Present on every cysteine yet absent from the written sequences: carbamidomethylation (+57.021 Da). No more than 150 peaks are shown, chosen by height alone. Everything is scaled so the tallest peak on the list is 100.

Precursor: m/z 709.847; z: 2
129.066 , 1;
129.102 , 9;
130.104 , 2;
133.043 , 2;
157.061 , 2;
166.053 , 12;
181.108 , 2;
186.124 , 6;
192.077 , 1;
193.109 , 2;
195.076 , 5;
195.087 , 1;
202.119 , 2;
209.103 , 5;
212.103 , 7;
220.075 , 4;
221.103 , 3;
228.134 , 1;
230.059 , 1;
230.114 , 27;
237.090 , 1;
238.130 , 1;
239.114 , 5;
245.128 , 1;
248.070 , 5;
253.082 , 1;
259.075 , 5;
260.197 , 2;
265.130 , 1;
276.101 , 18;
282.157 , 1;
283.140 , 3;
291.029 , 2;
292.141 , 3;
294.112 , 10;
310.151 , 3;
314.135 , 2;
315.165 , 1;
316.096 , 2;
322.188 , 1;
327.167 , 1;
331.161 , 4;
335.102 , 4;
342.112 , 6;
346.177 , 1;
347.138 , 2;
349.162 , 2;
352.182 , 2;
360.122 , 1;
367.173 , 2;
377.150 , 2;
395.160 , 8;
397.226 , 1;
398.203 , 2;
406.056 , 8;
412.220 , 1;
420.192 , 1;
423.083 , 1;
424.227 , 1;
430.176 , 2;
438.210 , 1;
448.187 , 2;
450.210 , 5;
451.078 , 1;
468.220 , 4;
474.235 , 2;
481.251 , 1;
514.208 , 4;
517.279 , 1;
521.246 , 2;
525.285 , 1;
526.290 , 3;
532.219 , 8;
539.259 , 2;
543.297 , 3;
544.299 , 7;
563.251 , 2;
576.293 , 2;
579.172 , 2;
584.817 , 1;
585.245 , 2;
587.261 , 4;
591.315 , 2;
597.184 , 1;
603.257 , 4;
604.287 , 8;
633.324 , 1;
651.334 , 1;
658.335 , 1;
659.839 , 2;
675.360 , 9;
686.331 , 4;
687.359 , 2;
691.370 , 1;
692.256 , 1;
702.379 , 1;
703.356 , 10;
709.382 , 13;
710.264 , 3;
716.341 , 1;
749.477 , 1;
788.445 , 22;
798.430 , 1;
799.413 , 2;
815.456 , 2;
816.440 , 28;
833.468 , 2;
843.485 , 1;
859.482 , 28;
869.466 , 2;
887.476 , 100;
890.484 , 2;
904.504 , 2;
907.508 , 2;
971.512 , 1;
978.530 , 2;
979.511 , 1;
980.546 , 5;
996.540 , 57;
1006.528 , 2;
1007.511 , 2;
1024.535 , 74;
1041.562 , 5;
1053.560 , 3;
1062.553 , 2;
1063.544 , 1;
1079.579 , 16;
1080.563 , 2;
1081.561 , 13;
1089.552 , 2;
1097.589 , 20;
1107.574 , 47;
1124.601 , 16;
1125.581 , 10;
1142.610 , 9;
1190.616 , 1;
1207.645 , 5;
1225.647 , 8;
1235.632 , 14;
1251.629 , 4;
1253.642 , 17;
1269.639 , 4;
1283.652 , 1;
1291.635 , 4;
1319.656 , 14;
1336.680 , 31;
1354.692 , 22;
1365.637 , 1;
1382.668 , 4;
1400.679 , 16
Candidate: CSSIRVIAHTQM[Oxidation] [confident, 99%]
Molecular formula: C57H99N19O19S2
Monoisotopic mass: 1417.6806 Da
Backbone bonds with an ion: 10 of 11
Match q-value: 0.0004
From protein: Large ribosomal subunit protein uL3 (rpl-3, P50880)
Species: Caenorhabditis elegans
Assigned peaks:
166.053: y1+
294.112: y2+
395.160: y3+
532.219: y4+
603.257: y5+
716.341: y6+
971.512: y8+
248.070: b2+
335.102: b3+
448.187: b4+
604.287: b5+
703.356: b6+
352.182: b6++
816.440: b7+
887.476: b8+
1024.535: b9+
1125.581: b10+
1253.642: b11+
230.114: y2-CH4SO+
276.101: y2-H2O+
331.161: y3-CH4SO+
377.150: y3-H2O+
468.220: y4-CH4SO+
514.208: y4-H2O+
539.259: y5-CH4SO+
585.245: y5-H2O+
907.508: y8-CH4SO+
230.059: b2-H2O+
430.176: b4-H2O+
587.261: b5-NH3+
686.331: b6-NH3+
798.430: b7-H2O+
799.413: b7-NH3+
869.466: b8-H2O+
1006.528: b9-H2O+
1007.511: b9-NH3+
1107.574: b10-H2O+
1235.632: b11-H2O+
133.043: a1+
220.075: a2+
420.192: a4+
576.293: a5+
675.360: a6+
788.445: a7+
859.482: a8+
996.540: a9+
1097.589: a10+
1225.647: a11+
181.108: int. AH-CO
209.103: int. AH
221.103: int. HT-H2O
239.114: int. HT
292.141: int. AHT-H2O
310.151: int. AHT
322.188: int. IAH
349.162: int. HTQ-H2O
367.173: int. HTQ
438.210: int. AHTQ

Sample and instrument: Derived from Caenorhabditis elegans. Conditions of this sample: strain: syp-4::ha(ie29); gfp::cosa-1(meIs8); genotype: HA-tagged SYP-4, GFP-tagged COSA-1; material: meiotic nuclei from germline; time: young adult (48 hours after L1); medium: peptone-enriched nematode growth medium with E. coli OP50; treatment: bait: anti-HA antibody (SYP-4::HA); extract: anti-HA immunoprecipitation, in-gel digestion. The protease used was chymotrypsin.